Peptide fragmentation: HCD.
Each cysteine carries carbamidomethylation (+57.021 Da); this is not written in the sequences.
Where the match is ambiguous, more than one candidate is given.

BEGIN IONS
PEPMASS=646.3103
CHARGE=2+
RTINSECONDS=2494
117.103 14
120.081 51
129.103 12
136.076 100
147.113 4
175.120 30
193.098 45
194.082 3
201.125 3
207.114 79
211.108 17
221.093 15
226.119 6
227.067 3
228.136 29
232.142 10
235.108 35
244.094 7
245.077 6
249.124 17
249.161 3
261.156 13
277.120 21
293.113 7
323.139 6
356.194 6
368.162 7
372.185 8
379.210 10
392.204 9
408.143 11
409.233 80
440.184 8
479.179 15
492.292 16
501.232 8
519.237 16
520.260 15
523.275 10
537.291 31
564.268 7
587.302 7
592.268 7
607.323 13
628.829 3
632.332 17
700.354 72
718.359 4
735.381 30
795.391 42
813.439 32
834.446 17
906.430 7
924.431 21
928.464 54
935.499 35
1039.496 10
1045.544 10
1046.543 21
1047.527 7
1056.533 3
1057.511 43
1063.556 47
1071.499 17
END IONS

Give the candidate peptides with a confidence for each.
{"AYQ[+0.9840]DLYQPHR": "99%"}

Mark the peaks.
136.076 (Y immonium); 175.120 (y1); 207.114 (a2); 226.119 (QP internal); 235.108 (b2); 245.077 (Q[+0.9840]D internal); 293.113 (YQ[+0.9840] internal); 392.204 (y3-NH3); 408.143 (YQ[+0.9840]D internal); 409.233 (y3); 479.179 (b4); 520.260 (y4-NH3); 537.291 (y4); 564.268 (a5); 592.268 (b5); 700.354 (y5); 813.439 (y6); 928.464 (y7); 1039.496 (y8-H2O); 1057.511 (y8)